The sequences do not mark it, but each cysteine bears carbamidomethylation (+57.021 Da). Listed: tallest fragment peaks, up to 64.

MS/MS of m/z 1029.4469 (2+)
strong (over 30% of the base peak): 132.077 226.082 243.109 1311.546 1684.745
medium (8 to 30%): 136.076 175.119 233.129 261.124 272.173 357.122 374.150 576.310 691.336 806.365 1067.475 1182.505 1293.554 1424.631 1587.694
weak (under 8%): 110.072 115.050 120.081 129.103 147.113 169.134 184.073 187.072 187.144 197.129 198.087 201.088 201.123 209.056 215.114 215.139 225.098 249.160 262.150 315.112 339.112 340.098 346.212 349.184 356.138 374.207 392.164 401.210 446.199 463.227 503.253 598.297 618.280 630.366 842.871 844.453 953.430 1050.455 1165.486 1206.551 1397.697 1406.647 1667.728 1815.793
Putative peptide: NQMPYIEDNFDDLNSSR
Est. probability: 99%
Next best: none
Precursor error: -0.2 ppm
Explained intensity: 79%
Bond coverage: 15 of 16
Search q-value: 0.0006
Precursor neutral mass: 2056.879 Da
Order not shown by the fragments: N1-Q2
Matched peaks: imm. F 120.081 | imm. Y 136.076 | y1 175.119 | a2 215.114 | b2-H2O 225.098 | b2-NH3 226.082 | internal PY-CO 233.129 | b2 243.109 | internal PY 261.124 | y2 262.150 | y3 349.184 | b3-H2O 356.138 | b3-NH3 357.122 | b3 374.150 | internal PYI 374.207 | internal MPY 392.164 | y4-NH3 446.199 | y4 463.227 | internal PYIE 503.253 | y5 576.310 | internal PYIED 618.280 | y6 691.336 | y7 806.365 | y14++ 842.871 | y8 953.430 | y9-NH3 1050.455 | y9 1067.475 | y10-NH3 1165.486 | y10 1182.505 | y11 1311.546 | y12 1424.631 | y13 1587.694 | y14-NH3 1667.728 | y14 1684.745 | y15 1815.793

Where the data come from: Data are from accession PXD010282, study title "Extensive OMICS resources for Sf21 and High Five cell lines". Species in the dataset: Spodoptera frugiperda and Trichoplusia ni. Experimental condition: strain: Sf21; material: cells; extract: tryptic peptides, high pH reversed-phase prefractionated; method: MaxQuant Andromeda peak list, HCD FTMS. Proteolysis was carried out with trypsin. The peak lists were processed by MaxQuant, which moves fragments of known charge to their 1+ m/z.